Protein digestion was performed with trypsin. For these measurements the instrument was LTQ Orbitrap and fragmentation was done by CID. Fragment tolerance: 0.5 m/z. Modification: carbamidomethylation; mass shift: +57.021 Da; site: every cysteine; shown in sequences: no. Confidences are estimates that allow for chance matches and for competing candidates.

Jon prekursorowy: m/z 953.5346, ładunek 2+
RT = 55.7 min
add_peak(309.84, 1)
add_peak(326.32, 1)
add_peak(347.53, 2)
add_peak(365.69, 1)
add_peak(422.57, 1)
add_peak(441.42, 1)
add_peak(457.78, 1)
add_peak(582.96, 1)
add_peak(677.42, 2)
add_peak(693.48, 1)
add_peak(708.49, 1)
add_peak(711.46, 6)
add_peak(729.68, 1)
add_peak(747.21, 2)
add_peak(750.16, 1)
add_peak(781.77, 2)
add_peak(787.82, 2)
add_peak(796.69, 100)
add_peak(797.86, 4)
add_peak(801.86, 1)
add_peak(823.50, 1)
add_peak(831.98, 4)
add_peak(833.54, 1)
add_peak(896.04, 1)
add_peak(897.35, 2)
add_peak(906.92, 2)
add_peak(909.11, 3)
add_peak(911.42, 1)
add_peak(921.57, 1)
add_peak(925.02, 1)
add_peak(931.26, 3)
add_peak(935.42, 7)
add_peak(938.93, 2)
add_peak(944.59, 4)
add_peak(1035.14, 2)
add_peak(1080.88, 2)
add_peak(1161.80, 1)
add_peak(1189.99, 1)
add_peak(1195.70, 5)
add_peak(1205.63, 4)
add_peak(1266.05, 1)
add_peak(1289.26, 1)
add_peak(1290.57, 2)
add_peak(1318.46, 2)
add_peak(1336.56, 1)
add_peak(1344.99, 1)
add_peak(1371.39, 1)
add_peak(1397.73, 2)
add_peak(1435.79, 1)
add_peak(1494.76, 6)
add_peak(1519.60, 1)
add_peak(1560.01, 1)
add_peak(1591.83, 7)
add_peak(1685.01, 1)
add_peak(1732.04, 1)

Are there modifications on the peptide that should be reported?
Nope.

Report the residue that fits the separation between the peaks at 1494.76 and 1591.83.
A difference of 97.07 is observed; it matches proline (P), residue mass 97.05.

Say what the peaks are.
1195.70 [y11], 1494.76 [y14 +PTT], 1591.83 [y15 +P], 796.69 [y15(2+)], 831.98 [y16(2+) +A], 711.46 [b8], 1205.63 [b13], 944.59 [parent-18(2+)]

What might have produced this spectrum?
DGAAPPTTPNIAVLLQVTK
Reliability: 99%

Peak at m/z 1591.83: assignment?
It is y15 at m/z 1591.83: the last 15 residues (PPTTPNIAVLLQVTK), charge 1+.

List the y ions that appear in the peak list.
y11, y14, y15 and y16.

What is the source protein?
Retrotransposon hot spot (RHS) protein, putative (3B10.180, Q584M8), residues 700 to 718; number of other genes with the same peptide: 2.